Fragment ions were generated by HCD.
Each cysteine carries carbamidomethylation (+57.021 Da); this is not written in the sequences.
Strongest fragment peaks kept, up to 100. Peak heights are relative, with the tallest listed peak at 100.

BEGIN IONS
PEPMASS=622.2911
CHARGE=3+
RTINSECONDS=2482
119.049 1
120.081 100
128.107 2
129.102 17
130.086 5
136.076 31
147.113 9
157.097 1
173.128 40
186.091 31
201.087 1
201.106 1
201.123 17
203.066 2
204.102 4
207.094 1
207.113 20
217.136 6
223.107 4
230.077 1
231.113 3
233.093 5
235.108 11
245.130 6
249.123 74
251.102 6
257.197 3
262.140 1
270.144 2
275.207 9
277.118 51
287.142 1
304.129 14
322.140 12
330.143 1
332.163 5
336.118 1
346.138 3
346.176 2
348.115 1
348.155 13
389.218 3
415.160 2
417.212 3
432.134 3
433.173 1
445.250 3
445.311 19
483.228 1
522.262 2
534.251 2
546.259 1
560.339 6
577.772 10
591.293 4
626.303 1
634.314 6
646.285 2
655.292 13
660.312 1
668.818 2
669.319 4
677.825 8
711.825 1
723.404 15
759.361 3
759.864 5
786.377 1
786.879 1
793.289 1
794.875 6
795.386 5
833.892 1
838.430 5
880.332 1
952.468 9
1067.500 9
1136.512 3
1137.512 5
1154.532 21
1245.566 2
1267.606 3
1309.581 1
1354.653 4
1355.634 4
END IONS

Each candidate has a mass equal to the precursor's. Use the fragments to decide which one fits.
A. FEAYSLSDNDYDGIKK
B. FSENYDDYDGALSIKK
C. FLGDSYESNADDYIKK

A. Counting the matched b and y ions gives 19 for A, 3 for B and 2 for C.

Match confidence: 99%
Peaks accounted for: 120.08 = F immonium; 129.10 = y1-18; 130.09 = y1-17; 136.08 = Y immonium; 147.11 = y1; 173.13 = internal SL-28; 201.09 = internal EA; 201.12 = internal SL; 203.07 = internal SD; 207.11 = internal AY-28; 223.11 = internal YS-28; 230.08 = internal DN; 233.09 = internal YS-18; 235.11 = internal AY; 249.12 = a2; 251.10 = internal YS; 257.20 = y2-18; 275.21 = y2; 277.12 = b2; 304.13 = internal AYS-18; 322.14 = internal AYS; 330.14 = b3-18; 336.12 = internal YDG; 348.16 = b3; 432.13 = internal SDND; 445.31 = y4; 534.25 = y9^2+; 560.34 = y5; 577.77 = y10^2+; 634.31 = y11^2+; 668.82 = y12-18^2+; 669.32 = y12-17^2+; 677.83 = y12^2+; 723.40 = y6; 759.36 = y13^2+; 759.86 = y13^2+ 13C; 786.38 = y14-17^2+; 786.88 = y14-17^2+ 13C; 794.88 = y14^2+; 838.43 = y7; 952.47 = y8; 1067.50 = y9; 1136.51 = y10-18; 1137.51 = y10-17; 1154.53 = y10; 1267.61 = y11; 1354.65 = y12